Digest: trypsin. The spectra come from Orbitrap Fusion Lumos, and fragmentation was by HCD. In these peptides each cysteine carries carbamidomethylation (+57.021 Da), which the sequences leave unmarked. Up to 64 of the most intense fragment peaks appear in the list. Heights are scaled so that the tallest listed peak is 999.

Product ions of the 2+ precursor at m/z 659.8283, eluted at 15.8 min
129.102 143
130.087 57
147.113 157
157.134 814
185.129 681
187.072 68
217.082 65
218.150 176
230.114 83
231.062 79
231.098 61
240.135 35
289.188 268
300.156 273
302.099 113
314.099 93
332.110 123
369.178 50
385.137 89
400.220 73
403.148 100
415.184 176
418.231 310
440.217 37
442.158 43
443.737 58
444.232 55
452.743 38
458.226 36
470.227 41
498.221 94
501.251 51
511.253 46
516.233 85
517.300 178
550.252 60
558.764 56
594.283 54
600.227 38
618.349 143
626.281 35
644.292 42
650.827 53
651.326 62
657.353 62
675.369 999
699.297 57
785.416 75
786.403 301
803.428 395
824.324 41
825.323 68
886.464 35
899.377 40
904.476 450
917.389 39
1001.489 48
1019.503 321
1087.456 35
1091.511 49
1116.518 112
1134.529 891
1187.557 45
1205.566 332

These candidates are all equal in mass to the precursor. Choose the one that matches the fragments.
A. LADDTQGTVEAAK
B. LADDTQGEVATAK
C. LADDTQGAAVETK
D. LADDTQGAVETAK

Choice A (LADDTQGTVEAAK). Matches (b and y ions) = 18 for A, 15 for B, 14 for C and 15 for D.

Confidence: 99%
Peak assignments: 147.113 -> y1+, 218.150 -> y2+, 289.188 -> y3+, 418.231 -> y4+, 517.300 -> y5+, 618.349 -> y6+, 675.369 -> y7+, 803.428 -> y8+, 904.476 -> y9+, 452.743 -> y9++, 1019.503 -> y10+, 1134.529 -> y11+, 1205.566 -> y12+, 185.129 -> b2+, 300.156 -> b3+, 415.184 -> b4+, 516.233 -> b5+, 644.292 -> b6+, 129.102 -> y1-H2O+, 130.087 -> y1-NH3+, 400.220 -> y4-H2O+, 657.353 -> y7-H2O+, 785.416 -> y8-H2O+, 786.403 -> y8-NH3+, 886.464 -> y9-H2O+, 443.737 -> y9-H2O++, 444.232 -> y9-NH3++, 1001.489 -> y10-H2O+, 501.251 -> y10-H2O++, 1116.518 -> y11-H2O+, 558.764 -> y11-H2O++, 1187.557 -> y12-H2O+, 594.283 -> y12-H2O++, 498.221 -> b5-H2O+, 626.281 -> b6-H2O+, 157.134 -> a2+, 650.827 -> precursor-H2O++, 187.072 -> internal AD, 217.082 -> internal DT, 230.114 -> internal TQ, 231.062 -> internal DD, 302.099 -> internal ADD, 314.099 -> internal DDT-H2O, 332.110 -> internal DDT, 403.148 -> internal ADDT, 651.326 -> precursor-H2O++ M+1